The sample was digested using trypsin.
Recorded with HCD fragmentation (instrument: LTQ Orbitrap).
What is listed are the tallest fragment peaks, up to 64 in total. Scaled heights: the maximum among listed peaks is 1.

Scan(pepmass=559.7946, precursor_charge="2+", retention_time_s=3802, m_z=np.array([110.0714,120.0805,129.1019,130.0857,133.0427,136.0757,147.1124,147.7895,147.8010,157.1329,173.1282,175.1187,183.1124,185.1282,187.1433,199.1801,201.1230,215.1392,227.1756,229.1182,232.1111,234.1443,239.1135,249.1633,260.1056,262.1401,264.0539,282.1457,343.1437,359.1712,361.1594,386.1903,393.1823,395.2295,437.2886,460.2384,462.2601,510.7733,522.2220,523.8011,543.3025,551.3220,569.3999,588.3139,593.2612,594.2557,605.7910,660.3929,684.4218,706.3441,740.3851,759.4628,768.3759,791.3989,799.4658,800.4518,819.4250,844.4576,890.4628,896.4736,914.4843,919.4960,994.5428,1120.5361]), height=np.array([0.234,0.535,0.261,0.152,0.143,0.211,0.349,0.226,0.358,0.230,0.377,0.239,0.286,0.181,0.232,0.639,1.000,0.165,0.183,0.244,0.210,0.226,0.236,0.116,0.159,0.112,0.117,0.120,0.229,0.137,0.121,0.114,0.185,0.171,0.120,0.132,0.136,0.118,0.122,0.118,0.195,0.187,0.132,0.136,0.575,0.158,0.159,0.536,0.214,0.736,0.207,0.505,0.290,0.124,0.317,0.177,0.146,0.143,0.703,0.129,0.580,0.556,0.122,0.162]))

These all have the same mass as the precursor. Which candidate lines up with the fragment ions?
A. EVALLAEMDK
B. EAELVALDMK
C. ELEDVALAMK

A
Totals of matched b and y ions: 9 for A, 3 for B and 1 for C.

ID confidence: 90%
Fragment ions:
| m/z | ion |
|---|---|
| 147.11 | y1 |
| 262.14 | y2 |
| 393.18 | y3 |
| 522.22 | y4 |
| 593.26 | y5 |
| 706.34 | y6 |
| 819.43 | y7 |
| 890.46 | y8 |
| 229.12 | b2 |
| 129.10 | y1-18 |
| 130.09 | y1-17 |
| 282.15 | b3-18 |
| 395.23 | b4-18 |
| 201.12 | a2 |